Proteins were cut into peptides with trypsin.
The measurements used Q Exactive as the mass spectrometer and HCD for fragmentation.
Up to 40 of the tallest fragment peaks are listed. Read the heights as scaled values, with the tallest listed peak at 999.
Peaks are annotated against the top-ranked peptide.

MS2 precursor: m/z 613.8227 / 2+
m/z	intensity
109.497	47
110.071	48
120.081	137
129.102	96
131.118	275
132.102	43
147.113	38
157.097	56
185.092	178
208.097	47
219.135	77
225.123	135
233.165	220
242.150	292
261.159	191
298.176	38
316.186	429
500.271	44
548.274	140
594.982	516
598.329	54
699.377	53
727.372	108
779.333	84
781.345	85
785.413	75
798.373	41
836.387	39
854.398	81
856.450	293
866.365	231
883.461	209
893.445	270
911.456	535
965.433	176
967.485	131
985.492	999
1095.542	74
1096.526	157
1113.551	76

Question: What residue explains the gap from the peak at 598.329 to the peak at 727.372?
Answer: They sit 129.043 apart, and that matches glutamate (E) (residue mass 129.043).

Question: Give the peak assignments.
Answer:
- 132.102: y1 +L
- 219.135: y2 +S
- 316.186: y3 +P
- 500.271: y5 +PS
- 785.413: y7 +RE
- 856.450: y8 +A
- 985.492: y9 +E
- 1113.551: y10 +Q
- 242.150: b2 +LQ
- 598.329: b5 +EAR
- 727.372: b6 +E
- 911.456: b8 +PS
- 1095.542: b10 +PS
- 548.274: b10^2
- 298.176: y3-H2O
- 967.485: y9-H2O
- 1096.526: y10-NH3
- 225.123: b2-NH3
- 893.445: b8-H2O
- 699.377: a6
- 883.461: a8
- 157.097: internal-PS-CO
- 185.092: internal-PS

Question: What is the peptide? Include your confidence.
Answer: LQEAREPSPSL [0.99]